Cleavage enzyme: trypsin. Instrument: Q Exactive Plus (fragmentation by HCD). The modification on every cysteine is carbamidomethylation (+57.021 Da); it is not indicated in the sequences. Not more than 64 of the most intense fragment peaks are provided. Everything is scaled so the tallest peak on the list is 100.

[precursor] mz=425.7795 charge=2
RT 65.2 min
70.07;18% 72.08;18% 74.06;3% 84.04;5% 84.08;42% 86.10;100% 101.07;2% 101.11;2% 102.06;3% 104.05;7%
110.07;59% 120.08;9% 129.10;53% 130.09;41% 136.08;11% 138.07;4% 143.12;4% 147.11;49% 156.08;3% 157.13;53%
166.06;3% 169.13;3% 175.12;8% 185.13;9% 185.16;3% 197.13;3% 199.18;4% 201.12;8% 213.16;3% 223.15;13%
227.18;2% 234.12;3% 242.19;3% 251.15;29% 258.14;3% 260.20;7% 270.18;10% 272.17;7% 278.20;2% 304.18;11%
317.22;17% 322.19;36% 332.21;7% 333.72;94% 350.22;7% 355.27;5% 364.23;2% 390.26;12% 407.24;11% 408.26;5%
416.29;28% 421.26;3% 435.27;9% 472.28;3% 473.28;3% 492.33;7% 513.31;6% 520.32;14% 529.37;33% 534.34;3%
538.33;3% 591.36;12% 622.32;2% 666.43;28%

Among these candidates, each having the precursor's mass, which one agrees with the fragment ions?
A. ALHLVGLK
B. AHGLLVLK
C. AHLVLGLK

Answer: A
Matched b and y ions stand at 13 for A, 4 for B and 9 for C.

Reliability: 99%
Peak identities:
72.08,Imm-V
84.08,Imm-K-NH3
86.10,Imm-L/I
101.11,Imm-K
110.07,Imm-H
129.10,y1-H2O
130.09,y1-NH3
147.11,y1
157.13,a2
185.13,b2
185.16,int. LV-CO
213.16,int. LV
223.15,int. LH-CO
242.19,y2-H2O
251.15,int. LH
260.20,y2
270.18,int. LVG
304.18,b3-H2O
317.22,y3
322.19,b3
333.72,y6 2+
350.22,int. HLV
364.23,int. LHL
390.26,y7 2+
416.29,y4
435.27,b4
529.37,y5
534.34,b5
591.36,b6
666.43,y6